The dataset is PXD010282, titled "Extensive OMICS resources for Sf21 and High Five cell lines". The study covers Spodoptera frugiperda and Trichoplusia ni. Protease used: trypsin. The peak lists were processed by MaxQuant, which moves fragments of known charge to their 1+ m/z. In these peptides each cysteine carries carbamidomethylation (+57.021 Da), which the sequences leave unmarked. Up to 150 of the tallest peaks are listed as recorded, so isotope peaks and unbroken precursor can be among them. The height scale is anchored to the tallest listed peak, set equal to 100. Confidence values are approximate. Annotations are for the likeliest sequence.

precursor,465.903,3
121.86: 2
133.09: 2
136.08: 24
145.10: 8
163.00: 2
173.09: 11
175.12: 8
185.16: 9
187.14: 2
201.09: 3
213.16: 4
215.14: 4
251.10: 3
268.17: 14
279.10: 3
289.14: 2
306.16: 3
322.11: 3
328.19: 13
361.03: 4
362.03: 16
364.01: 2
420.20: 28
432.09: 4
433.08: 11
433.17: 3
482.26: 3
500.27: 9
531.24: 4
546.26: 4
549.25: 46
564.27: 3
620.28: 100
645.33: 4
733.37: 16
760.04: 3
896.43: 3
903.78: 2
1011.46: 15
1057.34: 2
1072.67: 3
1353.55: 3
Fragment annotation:
- y1+ +R, 175.12
- y2+ +M, 306.16
- y3+ +N, 420.20
- y4+ +E, 549.25
- y5+ +A, 620.28
- y6+ +L, 733.37
- y7+ +Y, 896.43
- y8+ +D, 1011.46
- b2+ +AT, 173.09
- b5+ +LVD, 500.27
- y2-NH3+, 289.14
- y4-H2O+, 531.24
- b3-H2O+, 268.17
- b5-H2O+, 482.26
- b6-H2O+, 645.33
- a2+, 145.10
- internal-LV-CO, 185.16
- internal-TL-CO, 187.14
- internal-AE, 201.09
- internal-LV, 213.16
- internal-TL, 215.14
- internal-DY-CO, 251.10
- internal-DY, 279.10
- internal-LVD, 328.19
- immonium Y, 136.08
Possible sequences:
  ATLVDYLAENMR | 99%
Modifications: none | Chemical formula: C60H98N16O20S | Protein's organism: Trichoplusia ni